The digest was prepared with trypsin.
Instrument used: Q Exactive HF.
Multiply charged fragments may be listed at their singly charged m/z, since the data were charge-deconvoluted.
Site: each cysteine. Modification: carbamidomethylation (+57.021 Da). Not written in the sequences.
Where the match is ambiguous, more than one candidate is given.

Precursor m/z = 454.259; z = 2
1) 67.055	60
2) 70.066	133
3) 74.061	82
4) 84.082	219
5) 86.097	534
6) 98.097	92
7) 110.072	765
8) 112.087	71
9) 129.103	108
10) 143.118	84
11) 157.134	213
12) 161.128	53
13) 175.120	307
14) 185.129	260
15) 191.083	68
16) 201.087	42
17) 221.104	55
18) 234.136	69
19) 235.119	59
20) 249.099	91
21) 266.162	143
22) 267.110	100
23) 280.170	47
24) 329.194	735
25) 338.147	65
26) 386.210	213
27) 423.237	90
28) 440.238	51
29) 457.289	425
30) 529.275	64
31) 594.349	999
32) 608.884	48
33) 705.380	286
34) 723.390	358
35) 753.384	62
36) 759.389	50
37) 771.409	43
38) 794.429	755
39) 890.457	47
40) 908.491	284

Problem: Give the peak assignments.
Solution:
ion	m/z
y1	175.12
y3	329.19
y4	457.29
y5	594.35
y6	723.39
y7	794.43
b2	185.13
y6-H2O	705.38
a2	157.13
AE internal	201.09
EH-H2O internal	249.10
HK internal	266.16
EH internal	267.11
AEH internal	338.15
imm. P	70.07
imm. K-NH3	84.08
imm. L/I	86.10
imm. H	110.07
imm. R-NH3	112.09

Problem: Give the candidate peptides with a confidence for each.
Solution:
1. IAEHKPGR, secure

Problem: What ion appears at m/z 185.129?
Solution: m/z 185.129: b2, the first 2 residues (IA), charge 1+.

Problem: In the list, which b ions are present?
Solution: b2.

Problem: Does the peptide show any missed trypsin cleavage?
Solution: No missed cleavages.